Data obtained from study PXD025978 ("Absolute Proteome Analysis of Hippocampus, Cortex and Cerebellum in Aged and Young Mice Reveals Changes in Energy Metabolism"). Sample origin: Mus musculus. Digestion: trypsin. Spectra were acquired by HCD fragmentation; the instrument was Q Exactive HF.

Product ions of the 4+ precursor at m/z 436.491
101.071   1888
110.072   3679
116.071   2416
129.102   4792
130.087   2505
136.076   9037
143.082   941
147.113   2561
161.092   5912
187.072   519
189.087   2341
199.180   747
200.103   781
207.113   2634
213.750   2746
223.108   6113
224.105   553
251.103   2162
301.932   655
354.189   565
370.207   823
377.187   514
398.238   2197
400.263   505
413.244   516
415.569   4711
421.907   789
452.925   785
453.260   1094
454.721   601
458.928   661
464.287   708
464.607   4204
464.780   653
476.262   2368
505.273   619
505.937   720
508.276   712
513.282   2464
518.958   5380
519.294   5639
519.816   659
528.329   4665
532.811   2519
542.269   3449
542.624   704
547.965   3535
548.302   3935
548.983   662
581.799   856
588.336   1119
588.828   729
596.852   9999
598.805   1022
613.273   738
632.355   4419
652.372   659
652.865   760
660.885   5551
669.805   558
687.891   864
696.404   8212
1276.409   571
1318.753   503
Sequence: TSYAQHQQVRQIRK
Conf.: 99%
Lower-ranked matches: none
Calculated mass: 1741.9336 Da | Intensity explained: 68% | Cleavages seen: 9 of 13 | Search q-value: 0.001 | Order not fixed by the main ion series: V9-R13
Peak labels: imm. Q = 101.07, imm. H = 110.07, y1-18 = 129.10, y1-17 = 130.09, imm. Y = 136.08, y1 = 147.11, a2 = 161.09, b2 = 189.09, int AQ = 200.10, int SY-28 = 223.11, int SY = 251.10, y9^3 = 398.24, y6^2 = 400.26, y7^2 = 464.29, y11^3 = 464.61, y12^3 = 518.96, y12^3 isotope = 519.29, y8-17^2 = 519.82, y8^2 = 528.33, y13^3 = 547.97, y13^3 isotope = 548.30, y9-17^2 = 588.34, y9^2 = 596.85, y10-17^2 = 652.37, y10^2 = 660.89, y11-17^2 = 687.89, y11^2 = 696.40